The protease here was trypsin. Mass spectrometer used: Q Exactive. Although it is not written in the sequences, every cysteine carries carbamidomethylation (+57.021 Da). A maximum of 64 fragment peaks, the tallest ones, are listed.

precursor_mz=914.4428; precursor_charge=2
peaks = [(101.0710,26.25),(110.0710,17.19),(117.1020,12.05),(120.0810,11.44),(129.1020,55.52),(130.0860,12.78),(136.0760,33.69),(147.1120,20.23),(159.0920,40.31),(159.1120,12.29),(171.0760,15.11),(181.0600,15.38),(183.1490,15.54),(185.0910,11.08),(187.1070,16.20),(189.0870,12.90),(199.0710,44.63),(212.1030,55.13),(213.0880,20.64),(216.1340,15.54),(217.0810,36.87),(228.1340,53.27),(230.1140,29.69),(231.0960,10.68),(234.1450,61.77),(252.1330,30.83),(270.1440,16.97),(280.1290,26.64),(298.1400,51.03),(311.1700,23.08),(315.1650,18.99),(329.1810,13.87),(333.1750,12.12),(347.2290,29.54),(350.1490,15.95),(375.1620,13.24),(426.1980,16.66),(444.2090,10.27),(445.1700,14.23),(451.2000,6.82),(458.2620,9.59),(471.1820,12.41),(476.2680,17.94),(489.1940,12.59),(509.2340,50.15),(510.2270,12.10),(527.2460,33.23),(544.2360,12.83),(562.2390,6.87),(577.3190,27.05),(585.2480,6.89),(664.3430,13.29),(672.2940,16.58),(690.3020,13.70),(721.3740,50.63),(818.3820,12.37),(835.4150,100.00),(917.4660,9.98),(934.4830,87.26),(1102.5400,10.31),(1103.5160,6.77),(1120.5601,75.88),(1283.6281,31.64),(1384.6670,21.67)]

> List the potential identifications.
* ESVQTYWVNGSTEISK: 99%

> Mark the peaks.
[(147.1120, "y1"), (234.1450, "y2"), (347.2290, "y3"), (476.2680, "y4"), (577.3190, "y5"), (664.3430, "y6"), (721.3740, "y7"), (835.4150, "y8"), (934.4830, "y9"), (1120.5601, "y10"), (1283.6281, "y11"), (1384.6670, "y12"), (217.0810, "b2"), (444.2090, "b4"), (129.1020, "y1-H2O"), (130.0860, "y1-NH3"), (216.1340, "y2-H2O"), (458.2620, "y4-H2O"), (818.3820, "y8-NH3"), (917.4660, "y9-NH3"), (1102.5400, "y10-H2O"), (199.0710, "b2-H2O"), (298.1400, "b3-H2O"), (426.1980, "b4-H2O"), (527.2460, "b5-H2O"), (690.3020, "b6-H2O"), (189.0870, "a2"), (159.1120, "int SV-CO"), (187.1070, "int SV"), (212.1030, "int QT-H2O"), (213.0880, "int TE-H2O"), (228.1340, "int VQ"), (230.1140, "int QT"), (231.0960, "int TE"), (311.1700, "int VQT-H2O"), (315.1650, "int SVQ"), (329.1810, "int VQT"), (350.1490, "int YW"), (451.2000, "int TYW"), (101.0710, "imm(Q)"), (136.0760, "imm(Y)"), (159.0920, "imm(W)")]